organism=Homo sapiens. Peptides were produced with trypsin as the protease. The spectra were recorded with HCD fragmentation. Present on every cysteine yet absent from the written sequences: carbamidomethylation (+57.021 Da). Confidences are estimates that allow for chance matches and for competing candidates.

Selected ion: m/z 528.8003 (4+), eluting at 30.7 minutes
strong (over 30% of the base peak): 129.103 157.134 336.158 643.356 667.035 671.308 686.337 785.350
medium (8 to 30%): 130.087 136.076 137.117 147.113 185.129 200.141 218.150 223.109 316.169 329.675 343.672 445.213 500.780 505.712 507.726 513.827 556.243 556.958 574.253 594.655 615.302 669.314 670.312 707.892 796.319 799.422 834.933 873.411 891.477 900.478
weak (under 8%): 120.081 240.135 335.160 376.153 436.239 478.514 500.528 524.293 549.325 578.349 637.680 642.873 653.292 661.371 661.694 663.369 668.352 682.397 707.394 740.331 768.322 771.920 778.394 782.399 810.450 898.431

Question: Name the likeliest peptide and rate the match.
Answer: LAKEKEEEEVRQQALLAK
Certainty: 99%

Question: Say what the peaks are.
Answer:
129.103  y1-H2O
130.087  y1-NH3
147.113  y1
157.134  a2
185.129  b2
200.141  y2-H2O
218.150  y2
500.528  y17++++
500.780  y17++++ isotope
513.827  y9++
524.293  precursor-H2O++++
556.958  b14+++
578.349  y10++
594.655  b15+++
642.873  y11++
643.356  y16+++
667.035  y17+++
707.394  y12++
707.892  y12++ isotope
771.920  y13++
799.422  b13++
810.450  b7-H2O
834.933  b14++
891.477  b15++
900.478  y15++